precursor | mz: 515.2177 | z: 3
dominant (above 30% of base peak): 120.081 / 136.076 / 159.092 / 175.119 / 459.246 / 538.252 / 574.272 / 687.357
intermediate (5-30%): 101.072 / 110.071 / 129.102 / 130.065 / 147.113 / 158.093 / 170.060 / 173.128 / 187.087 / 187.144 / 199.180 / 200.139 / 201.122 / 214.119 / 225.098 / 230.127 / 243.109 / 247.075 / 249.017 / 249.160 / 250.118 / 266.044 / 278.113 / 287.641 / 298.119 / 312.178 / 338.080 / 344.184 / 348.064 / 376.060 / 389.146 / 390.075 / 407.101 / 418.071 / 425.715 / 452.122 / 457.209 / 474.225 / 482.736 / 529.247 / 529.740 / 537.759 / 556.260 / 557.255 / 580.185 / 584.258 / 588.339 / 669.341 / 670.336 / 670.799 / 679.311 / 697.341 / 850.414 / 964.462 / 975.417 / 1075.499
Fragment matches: imm Q (101.07), imm H (110.07), imm F (120.08), imm Y (136.08), y1-17 (158.09), imm W (159.09), y1 (175.12), y3^2 (230.13), internal QN (243.11), b2-17 (249.02), internal NY-28 (250.12), b2 (266.04), internal NY (278.11), y4^2 (287.64), y2 (312.18), internal C[Trioxidation]W (338.08), y5^2 (344.18), y6^2 (425.72), b3 (452.12), y3 (459.25), y7-17^2 (474.23), y7^2 (482.74), y8-18^2 (537.76), y8-17^2 (538.25), y4-18 (556.26), y4 (574.27), b4 (580.19), y5-18 (669.34), y5-17 (670.34), y5 (687.36), y6 (850.41), y7 (964.46), y8-17 (1075.50)
Peptide: NC[Trioxidation]WQNYLDFHR, probability 90%
Molecular formula: C67H90N20O21S
Theoretical neutral mass: 1542.6310 Da
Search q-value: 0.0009
Source protein: Cytochrome c oxidase subunit 6B1 (Cox6b1, P56391)
Position in protein: 29-39
Taxon: Mus musculus
Stretches of unproven order: N1-C2

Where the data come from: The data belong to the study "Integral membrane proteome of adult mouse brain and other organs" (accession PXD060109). Source species: Mus musculus. Conditions of this sample: genotype: wild type; material: kidney; extract: integral membrane fraction (carbonate-extracted); time: adult. Enzyme used for proteolysis: trypsin.